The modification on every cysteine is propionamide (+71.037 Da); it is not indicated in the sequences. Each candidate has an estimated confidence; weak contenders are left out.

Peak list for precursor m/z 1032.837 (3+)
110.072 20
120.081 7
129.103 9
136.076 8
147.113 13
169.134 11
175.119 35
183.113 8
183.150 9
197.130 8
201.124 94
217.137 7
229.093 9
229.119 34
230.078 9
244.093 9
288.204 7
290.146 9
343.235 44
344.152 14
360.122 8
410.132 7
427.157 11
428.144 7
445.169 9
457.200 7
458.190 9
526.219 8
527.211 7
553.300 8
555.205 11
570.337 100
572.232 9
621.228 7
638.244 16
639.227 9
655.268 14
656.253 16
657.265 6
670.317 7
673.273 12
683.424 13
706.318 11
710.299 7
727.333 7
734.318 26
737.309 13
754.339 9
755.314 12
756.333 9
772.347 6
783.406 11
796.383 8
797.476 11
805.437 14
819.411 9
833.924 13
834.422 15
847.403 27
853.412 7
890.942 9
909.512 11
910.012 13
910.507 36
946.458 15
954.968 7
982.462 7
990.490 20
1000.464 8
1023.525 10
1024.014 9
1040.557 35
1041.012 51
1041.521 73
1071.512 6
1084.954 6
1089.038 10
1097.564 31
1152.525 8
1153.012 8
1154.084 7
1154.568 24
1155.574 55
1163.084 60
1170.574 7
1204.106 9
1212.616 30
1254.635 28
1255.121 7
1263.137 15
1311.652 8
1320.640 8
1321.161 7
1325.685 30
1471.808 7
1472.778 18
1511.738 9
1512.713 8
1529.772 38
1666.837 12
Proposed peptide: DLDNNTVMITAQNHGFAVDENNLPANLR
Posterior probability: 99%
Elemental formula: C130H206N40O46S | Matched intensity: 65%
Fragment matches:
570.337  y5
201.124  a2
1041.521  y19^2+i
1163.084  y21^2
1155.574  y10
1041.012  y19^2
1529.772  y14
1040.557  y9
175.119  y1
229.119  b2
1097.564  y20^2
1212.616  y22^2
1325.685  y12
1254.635  y11
1154.568  y21-NH3^2
110.072  H immonium
990.490  y18^2
656.253  b6-NH3
834.422  y15^2+i
946.458  y17-NH3^2
1263.137  y23^2
655.268  b6-H2O
683.424  y6
833.924  y15^2
755.314  b7-NH3
1666.837  y15
673.273  b6
555.205  b5-NH3
797.476  y7
1089.038  y20-NH3^2
1023.525  y9-NH3
229.093  internal NN
244.093  internal EN
230.078  internal DN
445.169  internal DNNT
1204.106  y22-NH3^2
890.942  y16^2
572.232  b5
754.339  b7-H2O
458.190  b4
1311.652  y24-NH3^2
120.081  F immonium
954.968  y17^2
1154.084  y21-H2O^2
288.204  y2
772.347  b7

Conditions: Digestion: trypsin. MS instrument: Q Exactive.